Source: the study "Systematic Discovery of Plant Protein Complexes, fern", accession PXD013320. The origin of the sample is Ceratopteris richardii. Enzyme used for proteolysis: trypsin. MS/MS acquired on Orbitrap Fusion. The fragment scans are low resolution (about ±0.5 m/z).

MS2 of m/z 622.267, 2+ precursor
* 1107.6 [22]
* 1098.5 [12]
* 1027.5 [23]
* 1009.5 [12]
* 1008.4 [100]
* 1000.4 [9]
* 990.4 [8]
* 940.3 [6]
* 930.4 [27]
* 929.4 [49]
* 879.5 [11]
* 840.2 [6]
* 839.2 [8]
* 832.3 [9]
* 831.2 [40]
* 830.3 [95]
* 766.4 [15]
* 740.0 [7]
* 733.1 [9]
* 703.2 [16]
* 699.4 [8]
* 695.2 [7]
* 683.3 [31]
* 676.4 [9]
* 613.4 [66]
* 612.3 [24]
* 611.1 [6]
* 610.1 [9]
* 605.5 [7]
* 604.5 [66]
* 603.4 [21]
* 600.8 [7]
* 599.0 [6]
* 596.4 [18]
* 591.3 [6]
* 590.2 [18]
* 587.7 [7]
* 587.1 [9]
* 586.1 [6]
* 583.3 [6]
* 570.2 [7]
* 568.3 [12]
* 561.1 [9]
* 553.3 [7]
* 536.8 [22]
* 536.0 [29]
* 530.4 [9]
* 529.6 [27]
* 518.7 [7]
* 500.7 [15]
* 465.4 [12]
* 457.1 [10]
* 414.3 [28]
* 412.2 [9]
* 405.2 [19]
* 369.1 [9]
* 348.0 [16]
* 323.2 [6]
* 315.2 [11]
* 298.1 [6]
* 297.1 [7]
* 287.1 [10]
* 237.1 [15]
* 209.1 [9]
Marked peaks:
m/z 287.1: a4+ or y2-NH3+
m/z 297.1: b4-H2O+
m/z 315.2: b4+
m/z 405.2: y3+
m/z 414.3: b5+
m/z 465.4: y7++
m/z 500.7: y8++
m/z 561.1: b6+
m/z 568.3: y4+
m/z 613.4: precursor-H2O++
m/z 683.3: y5+
m/z 830.3: y6+
m/z 831.2: y6+ isotope
m/z 839.2: b8+
m/z 929.4: y7+
m/z 930.4: y7+ isotope
m/z 940.3: b9+
m/z 1000.4: y8+
Hits:
1) GDAAVM(ox)DYTER (high)
PTMs: oxidation on M6
Elemental formula: C50H78N14O21S
Monoisotopic mass: 1242.5187 Da
Intensity explained: 40%
Protein match: histidinol dehydrogenase (KP509_29G061700, A0A8T2R976)
Location: 112-122
Species: Ceratopteris richardii
Observed mass: 1242.519 Da
Stretches of unproven order: G1-A3, E10-R11